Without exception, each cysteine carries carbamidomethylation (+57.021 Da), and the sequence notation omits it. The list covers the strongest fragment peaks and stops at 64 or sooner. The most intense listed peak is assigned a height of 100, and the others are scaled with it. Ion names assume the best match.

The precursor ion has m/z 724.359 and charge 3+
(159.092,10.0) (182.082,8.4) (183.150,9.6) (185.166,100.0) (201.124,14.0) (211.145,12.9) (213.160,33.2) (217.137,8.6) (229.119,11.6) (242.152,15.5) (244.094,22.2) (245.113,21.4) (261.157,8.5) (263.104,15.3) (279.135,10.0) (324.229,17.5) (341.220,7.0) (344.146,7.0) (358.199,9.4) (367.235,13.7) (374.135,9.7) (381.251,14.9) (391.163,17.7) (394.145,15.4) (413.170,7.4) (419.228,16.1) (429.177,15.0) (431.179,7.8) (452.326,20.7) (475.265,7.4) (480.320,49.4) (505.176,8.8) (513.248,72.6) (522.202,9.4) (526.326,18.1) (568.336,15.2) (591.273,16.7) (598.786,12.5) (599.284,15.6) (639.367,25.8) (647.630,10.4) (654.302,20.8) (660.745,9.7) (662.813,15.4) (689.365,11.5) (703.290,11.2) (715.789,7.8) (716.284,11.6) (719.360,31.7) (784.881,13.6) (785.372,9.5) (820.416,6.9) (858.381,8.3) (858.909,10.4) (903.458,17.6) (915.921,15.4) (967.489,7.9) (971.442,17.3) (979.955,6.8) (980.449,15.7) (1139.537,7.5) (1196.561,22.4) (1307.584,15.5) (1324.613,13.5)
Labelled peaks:
185.166 → a2
213.160 → b2
261.157 → y3
341.220 → b3
391.163 → internal QDF
394.145 → internal DFM
419.228 → y5
522.202 → internal QDFM
591.273 → y7
598.786 → y13++
599.284 → y13++ isotope
654.302 → y14-NH3++
662.813 → y14++
719.360 → y8
784.881 → y16++
820.416 → y9
915.921 → y18++
967.489 → y10
971.442 → y19-NH3++
979.955 → y19++
980.449 → y19++ isotope
1139.537 → y12
1196.561 → y13
1307.584 → y14-NH3
1324.613 → y14
Peptide candidates:
  VIQDFMIQGGDFTKGDGTGGK | almost certain
Modified residues: none | Elemental formula: C94H147N25O32S | Explained intensity: 44% | Bonds covered: 12 of 20 | Source protein: Peptidyl-prolyl cis-trans isomerase (NEMVEDRAFT_v1g191841, A7SNV5) | Location: 79-99 | Protein's organism: Nematostella vectensis | Observed mass: 2170.055 Da

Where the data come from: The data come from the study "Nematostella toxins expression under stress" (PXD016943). The biological source of the sample is Nematostella vectensis. Conditions of this sample: material: whole polyps (3 females pooled); strain: North Carolina population; treatment: control (20 °C, normal conditions). enzyme=trypsin. Peptides were fragmented with HCD and the spectra were recorded on Q Exactive.